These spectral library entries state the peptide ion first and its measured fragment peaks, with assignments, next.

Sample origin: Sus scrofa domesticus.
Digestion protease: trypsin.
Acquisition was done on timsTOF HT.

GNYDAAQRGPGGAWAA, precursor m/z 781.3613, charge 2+
1) 1561.728 100 "precursor"
2) 1472.670 55 "b15"
3) 1401.635 33 "b14"
4) 783.191 29
5) 1373.627 28 "y14-NH3"
6) 1788.888 25
7) 1215.565 16 "b13"
8) 876.402 15 "b8"
9) 772.353 15 "precursor-H2O++"
10) 1454.623 12
11) 782.987 12
12) 1390.661 12 "y14"
13) 752.845 12 "y15++"
14) 682.322 10
15) 1739.867 10
16) 1384.611 10 "b14-NH3"
17) 685.675 10
18) 701.823 10
19) 763.844 9
20) 933.429 9 "b9"
21) 733.115 9
22) 1544.692 9
23) 737.839 8
24) 808.923 8
25) 348.167 8
26) 564.634 8
27) 718.509 8
28) 1042.529 8
29) 702.742 7
30) 690.657 7
31) 670.338 7
32) 1230.553 7
33) 630.312 7
34) 714.839 7
35) 936.457 7
36) 775.714 6
37) 686.322 6 "y8"
38) 386.192 6
39) 674.259 6
40) 1012.830 6
41) 538.960 6
42) 956.473 6
43) 498.258 6
44) 748.360 6
45) 1017.448 6
46) 564.262 6 "b12-NH3++"
47) 526.253 6
48) 639.771 6
49) 971.486 6
50) 608.283 5 "b13++"
51) 1261.566 5
52) 762.385 5
53) 911.696 5
54) 433.151 5
55) 720.309 5 "b7"
56) 703.378 5
57) 890.690 5
58) 535.111 4
59) 687.819 4
60) 783.725 4
61) 622.700 4
62) 583.749 4
63) 620.812 4
64) 522.211 4
P(correct): 99%